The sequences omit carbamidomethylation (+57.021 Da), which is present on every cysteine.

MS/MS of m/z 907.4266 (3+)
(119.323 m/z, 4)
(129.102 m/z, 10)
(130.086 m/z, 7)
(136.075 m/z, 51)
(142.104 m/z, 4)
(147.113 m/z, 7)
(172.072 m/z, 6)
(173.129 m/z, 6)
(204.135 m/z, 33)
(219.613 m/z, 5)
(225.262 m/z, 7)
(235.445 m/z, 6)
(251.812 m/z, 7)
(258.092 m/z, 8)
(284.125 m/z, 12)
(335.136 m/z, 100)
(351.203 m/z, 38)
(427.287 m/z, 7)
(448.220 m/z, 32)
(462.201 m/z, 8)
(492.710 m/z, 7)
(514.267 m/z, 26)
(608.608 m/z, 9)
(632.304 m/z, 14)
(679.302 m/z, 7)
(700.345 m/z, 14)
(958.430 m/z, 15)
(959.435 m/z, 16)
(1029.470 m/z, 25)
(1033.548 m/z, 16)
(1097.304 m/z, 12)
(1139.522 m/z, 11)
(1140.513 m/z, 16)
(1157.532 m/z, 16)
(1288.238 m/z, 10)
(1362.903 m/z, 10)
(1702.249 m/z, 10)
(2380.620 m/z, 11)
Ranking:
* NGYIPSNYVAPADSIQAEEWYFGK isolated at M+1 (confidence 0.80)
* NGYIPSN[+0.9840]YVAPADSIQAEEWYFGK (confidence 0.10)
Deamidation and a 13C precursor both add about 1 Da.
Species: Homo sapiens
Peak annotations (top candidate):
ion	m/z
b_3	335.136
immonium Y	136.075
y_3	351.203
y_2	204.135
b_4	448.220
y_4	514.267
y_8	1029.470
y_7 M+1	959.435
y_9	1157.532
y_7	958.430
y_5	700.345
b_6	632.304
PAD internal	284.125
y_9-H2O	1139.522
y_1-H2O	129.102
PSNY internal	462.201
y_1	147.113
y_1-NH3	130.086
b_2	172.072

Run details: Taxonomy: Homo sapiens. Protein cleavage by trypsin. Note that fragmentation was by HCD.